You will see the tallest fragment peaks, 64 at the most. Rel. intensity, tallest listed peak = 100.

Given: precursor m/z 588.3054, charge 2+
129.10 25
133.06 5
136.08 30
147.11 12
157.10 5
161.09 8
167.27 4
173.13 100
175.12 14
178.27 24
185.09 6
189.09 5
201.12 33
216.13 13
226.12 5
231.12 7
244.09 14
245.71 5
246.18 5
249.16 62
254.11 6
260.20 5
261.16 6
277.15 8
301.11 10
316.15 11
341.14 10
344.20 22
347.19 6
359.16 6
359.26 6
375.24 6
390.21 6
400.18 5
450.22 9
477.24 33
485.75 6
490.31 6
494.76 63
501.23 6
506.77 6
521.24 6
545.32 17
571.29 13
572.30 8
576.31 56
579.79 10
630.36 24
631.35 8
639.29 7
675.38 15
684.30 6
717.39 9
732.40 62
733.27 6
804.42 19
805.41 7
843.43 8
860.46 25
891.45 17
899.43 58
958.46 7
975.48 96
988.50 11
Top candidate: TVDQGVVSSQR
Confidence in the match: 0.99
Modifications: none
Calculated mass: 1174.5942 Da
Bond coverage: 8 of 10
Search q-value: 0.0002
Species: Mus musculus
Fragment annotation: 129.10 [GV-28 internal], 157.10 [GV internal], 173.13 [a2], 175.12 [y1], 201.12 [b2], 244.09 [DQ internal], 301.11 [DQG internal], 316.15 [b3], 390.21 [y3], 400.18 [VDQG internal], 477.24 [y4], 501.23 [b5], 576.31 [y5], 579.79 [prec-17(2+)], 675.38 [y6], 732.40 [y7], 843.43 [y8-17], 860.46 [y8], 958.46 [y9-17], 975.48 [y9]

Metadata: Sample species: Mus musculus. Digestion of the proteins employed trypsin. Acquired on Orbitrap Fusion Lumos with HCD.